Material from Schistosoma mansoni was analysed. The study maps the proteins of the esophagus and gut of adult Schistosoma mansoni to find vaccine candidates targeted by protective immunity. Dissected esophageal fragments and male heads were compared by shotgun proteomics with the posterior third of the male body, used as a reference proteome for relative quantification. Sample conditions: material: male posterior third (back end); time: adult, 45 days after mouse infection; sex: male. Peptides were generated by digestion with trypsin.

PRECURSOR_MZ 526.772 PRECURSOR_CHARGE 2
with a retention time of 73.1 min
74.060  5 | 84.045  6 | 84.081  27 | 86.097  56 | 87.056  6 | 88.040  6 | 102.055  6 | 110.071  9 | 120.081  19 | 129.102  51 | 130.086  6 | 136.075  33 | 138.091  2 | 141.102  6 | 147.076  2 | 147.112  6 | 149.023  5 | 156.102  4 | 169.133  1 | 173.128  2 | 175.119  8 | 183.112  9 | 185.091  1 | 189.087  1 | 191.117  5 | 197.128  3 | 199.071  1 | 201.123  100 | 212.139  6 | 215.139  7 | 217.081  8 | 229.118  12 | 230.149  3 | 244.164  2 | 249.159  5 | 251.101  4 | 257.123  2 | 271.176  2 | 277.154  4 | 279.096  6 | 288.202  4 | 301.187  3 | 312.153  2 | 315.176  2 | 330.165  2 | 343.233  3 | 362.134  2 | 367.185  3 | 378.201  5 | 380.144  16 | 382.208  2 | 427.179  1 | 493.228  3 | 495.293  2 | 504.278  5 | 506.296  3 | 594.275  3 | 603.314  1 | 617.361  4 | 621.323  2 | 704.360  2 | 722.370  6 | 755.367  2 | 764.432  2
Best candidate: SSNFISELR (confidence 99%)
Modified residues: none
From protein: Thioredoxin_16 domain-containing protein (A0A3Q0KFR7)
Location: 95-103
Taxon: Schistosoma mansoni
Peak annotations:
imm E-H2O	84.045
imm L/I	86.097
imm N	87.056
imm E	102.055
imm F	120.081
a2	147.076
y1	175.119
y2-NH3	271.176
y2	288.202
y4	504.278
y5	617.361
y6	764.432